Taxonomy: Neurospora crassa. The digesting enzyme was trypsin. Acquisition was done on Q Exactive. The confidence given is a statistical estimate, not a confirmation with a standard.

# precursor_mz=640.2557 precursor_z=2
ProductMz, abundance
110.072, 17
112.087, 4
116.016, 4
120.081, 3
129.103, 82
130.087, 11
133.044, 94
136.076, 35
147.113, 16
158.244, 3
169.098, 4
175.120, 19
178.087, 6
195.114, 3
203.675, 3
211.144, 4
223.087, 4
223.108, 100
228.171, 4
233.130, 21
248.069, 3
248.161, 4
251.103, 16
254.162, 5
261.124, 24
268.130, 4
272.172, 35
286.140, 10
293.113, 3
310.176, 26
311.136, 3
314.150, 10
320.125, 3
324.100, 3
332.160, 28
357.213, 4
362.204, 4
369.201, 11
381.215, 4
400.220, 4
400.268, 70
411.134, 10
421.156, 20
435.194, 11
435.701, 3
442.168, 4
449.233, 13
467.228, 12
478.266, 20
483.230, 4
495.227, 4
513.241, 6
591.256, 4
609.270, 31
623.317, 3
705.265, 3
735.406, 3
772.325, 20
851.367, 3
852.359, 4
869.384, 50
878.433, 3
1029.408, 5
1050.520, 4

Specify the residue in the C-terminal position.
Lysine (K)

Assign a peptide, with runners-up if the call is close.
SYC[+57.0215]PYC[+57.0215]SNTK (prob. 0.99)

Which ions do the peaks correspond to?
129.103 is y1-H2O | 130.087 is y1-NH3 | 133.044 is immonium C(cam) | 136.076 is immonium Y | 147.113 is y1 | 223.108 is a2 | 248.161 is y2 | 251.103 is b2 | 362.204 is y3 | 411.134 is b3 | 421.156 is internal YC[+57.0215]P | 435.194 is y7^2 | 449.233 is y4 | 591.256 is y5-H2O | 609.270 is y5 | 772.325 is y6 | 851.367 is y7-H2O | 852.359 is y7-NH3 | 869.384 is y7 | 1029.408 is y8

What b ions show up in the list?
b2 and b3.

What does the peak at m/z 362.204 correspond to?
m/z 362.204: y3, the last 3 residues (NTK), charge 1+.